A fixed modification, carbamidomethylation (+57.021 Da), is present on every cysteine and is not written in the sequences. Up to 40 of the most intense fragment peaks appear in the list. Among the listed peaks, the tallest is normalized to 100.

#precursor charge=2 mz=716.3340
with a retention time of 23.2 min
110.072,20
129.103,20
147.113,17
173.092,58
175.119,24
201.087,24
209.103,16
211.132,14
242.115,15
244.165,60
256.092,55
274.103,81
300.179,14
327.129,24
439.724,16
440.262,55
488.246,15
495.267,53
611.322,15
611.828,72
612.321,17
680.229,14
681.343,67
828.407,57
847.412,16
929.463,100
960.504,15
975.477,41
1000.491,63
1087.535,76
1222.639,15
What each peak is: {"147.113": "y1", "244.165": "y2", "495.267": "y5", "681.343": "y6", "828.407": "y7", "929.463": "y8", "1000.491": "y9", "1087.535": "y10", "274.103": "b3", "129.103": "y1-H2O", "256.092": "b3-H2O", "327.129": "b4-H2O", "173.092": "internal-TA", "110.072": "immonium H"}
Proposed sequence: GDTASATFWGGHPK
Reliability: near certain
PTMs: none; Elemental formula: C64H90N18O20; Error: -3.1 ppm; Share of listed intensity explained: 65%; Backbone bonds with an ion: 9 of 13; Source protein: Neutral ceramidase (MXAN_0613, Q1DEP2); Residues: 579-592; Precursor neutral mass: 1430.653 Da

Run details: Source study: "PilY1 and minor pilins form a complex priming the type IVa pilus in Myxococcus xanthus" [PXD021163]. This one is from Myxococcus xanthus DK 1622. Sample conditions: strain: DK1622 derivative. The protease here was trypsin. Measured on Q Exactive.